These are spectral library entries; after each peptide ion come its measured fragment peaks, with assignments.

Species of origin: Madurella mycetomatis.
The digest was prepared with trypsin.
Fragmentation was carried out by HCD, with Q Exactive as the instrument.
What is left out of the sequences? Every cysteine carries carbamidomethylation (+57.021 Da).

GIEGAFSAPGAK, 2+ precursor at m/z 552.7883
1) 143.118, int 63 (a2)
2) 147.113, int 13 (y1)
3) 155.081, int 8 (internal PG)
4) 155.093, int 6
5) 169.061, int 5 (internal EG-H2O)
6) 169.133, int 5
7) 171.113, int 15 (b2)
8) 175.119, int 8
9) 187.072, int 8 (internal EG)
10) 217.098, int 6
11) 218.150, int 13 (y2)
12) 226.118, int 17 (internal APG)
13) 234.144, int 5
14) 244.129, int 5
15) 249.097, int 4
16) 266.124, int 5
17) 275.170, int 10 (y3)
18) 354.214, int 6 (y4-H2O)
19) 361.197, int 4
20) 372.224, int 100 (y4)
21) 401.176, int 5
22) 425.250, int 5
23) 443.261, int 16 (y5)
24) 457.193, int 4
25) 514.261, int 5
26) 530.294, int 19 (y6)
27) 626.398, int 12
28) 646.314, int 8
29) 659.312, int 5
30) 661.329, int 17
31) 677.360, int 14 (y7)
32) 746.417, int 9
33) 759.400, int 8
34) 774.415, int 13
35) 805.421, int 12 (y9)
36) 838.548, int 12
37) 845.485, int 6
38) 934.461, int 8 (y10)
39) 963.487, int 4
40) 966.610, int 5
Est. probability: 99%